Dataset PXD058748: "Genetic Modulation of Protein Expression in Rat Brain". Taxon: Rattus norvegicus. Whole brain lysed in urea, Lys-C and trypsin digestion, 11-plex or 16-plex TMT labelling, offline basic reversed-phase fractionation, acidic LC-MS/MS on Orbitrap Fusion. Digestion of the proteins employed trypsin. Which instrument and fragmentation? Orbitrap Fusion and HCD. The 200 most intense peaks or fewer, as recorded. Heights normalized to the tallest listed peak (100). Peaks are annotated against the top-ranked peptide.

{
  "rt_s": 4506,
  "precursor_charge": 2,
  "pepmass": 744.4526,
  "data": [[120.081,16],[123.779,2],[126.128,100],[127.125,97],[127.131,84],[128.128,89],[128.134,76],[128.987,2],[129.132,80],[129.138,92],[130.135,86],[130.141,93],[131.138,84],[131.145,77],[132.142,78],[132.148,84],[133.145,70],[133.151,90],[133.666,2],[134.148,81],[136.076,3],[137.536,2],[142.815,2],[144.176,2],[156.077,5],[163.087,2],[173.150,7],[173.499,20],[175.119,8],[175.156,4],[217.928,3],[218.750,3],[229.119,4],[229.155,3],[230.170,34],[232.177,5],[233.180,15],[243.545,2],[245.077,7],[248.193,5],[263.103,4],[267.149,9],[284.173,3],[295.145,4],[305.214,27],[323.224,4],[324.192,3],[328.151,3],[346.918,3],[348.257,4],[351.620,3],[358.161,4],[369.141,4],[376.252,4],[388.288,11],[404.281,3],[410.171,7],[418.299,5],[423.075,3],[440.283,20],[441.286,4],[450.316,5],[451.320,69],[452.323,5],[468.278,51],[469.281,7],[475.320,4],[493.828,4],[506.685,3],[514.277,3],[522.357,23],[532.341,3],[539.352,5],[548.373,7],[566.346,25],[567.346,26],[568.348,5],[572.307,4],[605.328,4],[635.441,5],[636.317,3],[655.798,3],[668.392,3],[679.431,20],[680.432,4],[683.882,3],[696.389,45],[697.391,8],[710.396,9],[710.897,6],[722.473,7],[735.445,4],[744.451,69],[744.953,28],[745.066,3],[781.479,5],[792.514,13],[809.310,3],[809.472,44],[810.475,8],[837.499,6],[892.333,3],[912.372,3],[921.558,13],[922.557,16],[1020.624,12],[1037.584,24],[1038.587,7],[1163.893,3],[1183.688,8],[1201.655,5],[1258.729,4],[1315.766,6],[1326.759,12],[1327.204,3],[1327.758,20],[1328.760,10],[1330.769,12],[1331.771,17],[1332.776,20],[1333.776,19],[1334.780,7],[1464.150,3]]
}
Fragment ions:
126.128 → tag reporter
127.125 → tag reporter
127.131 → tag reporter
128.128 → tag reporter
128.134 → tag reporter
129.132 → tag reporter
129.138 → tag reporter
130.135 → tag reporter
130.141 → tag reporter
131.138 → tag reporter
131.145 → tag reporter
132.142 → tag reporter
132.148 → tag reporter
133.145 → tag reporter
133.151 → tag reporter
134.148 → tag reporter
136.076 → imm. Y
229.119 → VE internal
305.214 → tag ion
440.283 → a1
441.286 → a1+i
451.320 → y1
452.323 → y1+i
468.278 → b1
469.281 → b1+i
539.352 → a2
566.346 → y2
567.346 → b2
568.348 → b2+i
668.392 → a3
679.431 → y3
680.432 → y3+i
696.389 → b3
697.391 → b3+i
735.445 → precursor-18(2+)
744.451 → precursor(2+)
744.953 → precursor(2+)+i
781.479 → a4
792.514 → y4
809.472 → b4
810.475 → b4+i
921.558 → y5
922.557 → b5
1020.624 → y6
1037.584 → b6
1038.587 → b6+i
Candidate: (+304.21)-YVELLDK(+304.21) (very strong)
Mods: a TMTpro tag on the N-terminus and a TMTpro tag on K7 | Calculated mass: 1486.8892 Da | Error: +1.0 ppm | Backbone bonds with an ion: 6 of 6 | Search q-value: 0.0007 | Precursor neutral mass: 1486.891 Da